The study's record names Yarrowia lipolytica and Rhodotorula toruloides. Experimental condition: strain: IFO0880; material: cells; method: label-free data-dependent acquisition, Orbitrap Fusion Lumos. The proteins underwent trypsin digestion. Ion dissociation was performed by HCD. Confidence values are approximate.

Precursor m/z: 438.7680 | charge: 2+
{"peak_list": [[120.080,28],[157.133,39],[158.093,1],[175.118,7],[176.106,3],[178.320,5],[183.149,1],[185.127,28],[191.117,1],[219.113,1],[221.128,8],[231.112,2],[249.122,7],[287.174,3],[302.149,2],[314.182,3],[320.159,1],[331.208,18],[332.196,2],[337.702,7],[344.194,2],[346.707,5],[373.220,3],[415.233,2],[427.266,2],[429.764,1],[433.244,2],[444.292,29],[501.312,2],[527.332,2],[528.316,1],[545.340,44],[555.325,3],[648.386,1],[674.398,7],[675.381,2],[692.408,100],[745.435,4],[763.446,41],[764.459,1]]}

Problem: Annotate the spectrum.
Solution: y1 +R = 175.12; y3 +GV = 331.21; y4 +L = 444.29; y5 +T = 545.34; y6 +F = 692.41; y6 2+ = 346.71; y7 +A = 763.45; b2 +LA = 185.13; b3 +F = 332.20; b4 +T = 433.24; y1-NH3 = 158.09; y4-NH3 = 427.27; y5-H2O = 527.33; y6-H2O = 674.40; y6-NH3 = 675.38; y6-H2O 2+ = 337.70; y7-H2O = 745.44; y7-H2O 2+ = 373.22; b4-H2O = 415.23; b5-H2O = 528.32; a2 = 157.13; prec-H2O 2+ = 429.76; internal-AF-CO = 191.12; internal-AF = 219.11; internal-FT-CO = 221.13; internal-FT-H2O = 231.11; internal-FT = 249.12; internal-AFT-H2O = 302.15; internal-AFT = 320.16; imm F = 120.08

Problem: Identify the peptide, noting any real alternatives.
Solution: LAFTLGVR
Match confidence: 0.99